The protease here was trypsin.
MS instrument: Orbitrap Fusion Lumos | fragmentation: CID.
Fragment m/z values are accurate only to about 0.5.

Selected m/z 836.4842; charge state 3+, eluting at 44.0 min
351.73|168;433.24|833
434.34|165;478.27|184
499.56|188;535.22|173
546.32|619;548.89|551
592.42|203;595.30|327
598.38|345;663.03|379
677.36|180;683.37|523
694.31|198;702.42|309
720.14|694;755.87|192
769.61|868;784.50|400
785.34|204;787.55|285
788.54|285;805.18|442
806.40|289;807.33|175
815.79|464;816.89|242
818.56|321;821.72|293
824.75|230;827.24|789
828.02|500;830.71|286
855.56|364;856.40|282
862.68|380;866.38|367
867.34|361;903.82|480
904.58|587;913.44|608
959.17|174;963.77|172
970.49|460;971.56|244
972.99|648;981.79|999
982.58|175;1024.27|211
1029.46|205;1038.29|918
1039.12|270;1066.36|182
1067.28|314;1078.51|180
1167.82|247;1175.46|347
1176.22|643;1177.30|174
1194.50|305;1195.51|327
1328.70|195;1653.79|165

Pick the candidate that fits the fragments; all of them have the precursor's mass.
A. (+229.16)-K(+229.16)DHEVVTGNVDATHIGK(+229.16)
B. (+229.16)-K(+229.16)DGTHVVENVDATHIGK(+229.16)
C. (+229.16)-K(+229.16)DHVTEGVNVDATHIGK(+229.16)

B. Counting the matched b and y ions gives 21 for A, 26 for B and 21 for C.

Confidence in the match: high
Peak labels:
- b14++, 981.79
- b15++, 1038.29
- b10++, 769.61
- y2, 433.24
- b11++, 827.24
- b9++, 720.14
- y3, 546.32
- b13++, 913.44
- b6++, 548.89
- y4, 683.37
- y7, 970.49
- y5, 784.50
- b12++, 862.68
- b8++, 663.03
- y6, 855.56
- b7++, 598.38
- b2, 702.42
- precursor-H2O+++, 830.71
- y7 iso1, 971.56
- y13++, 824.75
- b15-NH3++ or b15-H2O++, 1029.46
- y5 iso1, 785.34
- y9++, 592.42
- y12++, 755.87
- b5++, 499.56
- b16++, 1066.36
- b6-H2O, 1078.51
- y8++, 535.22
- b2++, 351.73
- y2 iso1, 434.34